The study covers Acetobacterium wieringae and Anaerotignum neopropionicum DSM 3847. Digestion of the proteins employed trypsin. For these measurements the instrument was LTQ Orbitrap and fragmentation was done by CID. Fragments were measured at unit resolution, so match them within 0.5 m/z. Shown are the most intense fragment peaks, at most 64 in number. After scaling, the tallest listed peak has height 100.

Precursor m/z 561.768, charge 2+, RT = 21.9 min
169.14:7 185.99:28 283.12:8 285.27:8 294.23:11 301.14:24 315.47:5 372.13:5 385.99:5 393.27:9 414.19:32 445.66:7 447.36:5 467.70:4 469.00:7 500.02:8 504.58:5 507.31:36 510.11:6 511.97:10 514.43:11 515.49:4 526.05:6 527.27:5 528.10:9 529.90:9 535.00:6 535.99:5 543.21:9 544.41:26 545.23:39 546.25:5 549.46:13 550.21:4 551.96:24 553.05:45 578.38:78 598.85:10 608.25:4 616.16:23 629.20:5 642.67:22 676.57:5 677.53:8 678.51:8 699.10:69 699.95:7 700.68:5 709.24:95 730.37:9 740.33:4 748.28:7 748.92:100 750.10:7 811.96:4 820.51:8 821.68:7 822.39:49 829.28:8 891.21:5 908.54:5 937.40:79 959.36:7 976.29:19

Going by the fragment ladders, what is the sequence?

From precursor m/z 561.768 and charge 2+, the neutral mass comes to 1121.521 Da.

Beginning at water plus a proton (19.018), read the y ions from the C-terminus:
y2 294.23: +275.21 = a gap that may be C(+57.02) + D, or F + K/Q, or K/Q + M(+15.99) (this step gives no order)
y3 393.27: +99.04 = V
y4 507.31: +114.04 = N
y5 578.38: +71.07 = A
y6 709.24: +130.86 = M
y7 822.39: +113.15 = L/I
y8 937.40: +115.01 = D
What is left from the last y ion to MH+: 185.13 = a gap that may be A + N, or G + K/Q (this step gives no order)

Starting from a proton (1.007), the b series reads from the N-terminus:
b2 185.99: +184.98 = a gap that may be A + N, or G + K/Q (this step gives no order)
b3 301.14: +115.15 = D
b4 414.19: +113.05 = L/I
b5 545.23: +131.04 = M
b6 616.16: +70.93 = A
b7 730.37: +114.21 = N
b8 829.28: +98.91 = V
b9 976.29: +147.01 = perhaps F, or M(+15.99)
Last b ion to whole peptide (MH+, less water): 128.23 = K/Q

Result: [184.98]DLMANV[147.01](K/Q), incomplete where a mass is shown. Read L as L or I.

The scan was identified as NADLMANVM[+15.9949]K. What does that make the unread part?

The gap of 184.98 is NA, calculated 185.080.
The gap of 147.01 is M[+15.9949], calculated 147.035.
Its calculated mass is 1121.521 Da, and the precursor gives 1121.521.

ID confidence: 99%
Interpreted peaks:
| m/z | ion |
|---|---|
| 169.14 | b2-NH3 |
| 185.99 | b2 |
| 283.12 | b3-H2O |
| 294.23 | y2 |
| 301.14 | b3 |
| 393.27 | y3 |
| 414.19 | b4 |
| 507.31 | y4 |
| 528.10 | b5-NH3 |
| 545.23 | b5 |
| 546.25 | b5+i |
| 553.05 | precursor-H2O^2 |
| 578.38 | y5 |
| 616.16 | b6 |
| 709.24 | y6 |
| 730.37 | b7 |
| 822.39 | y7 |
| 829.28 | b8 |
| 937.40 | y8 |
| 959.36 | b9-NH3 |
| 976.29 | b9 |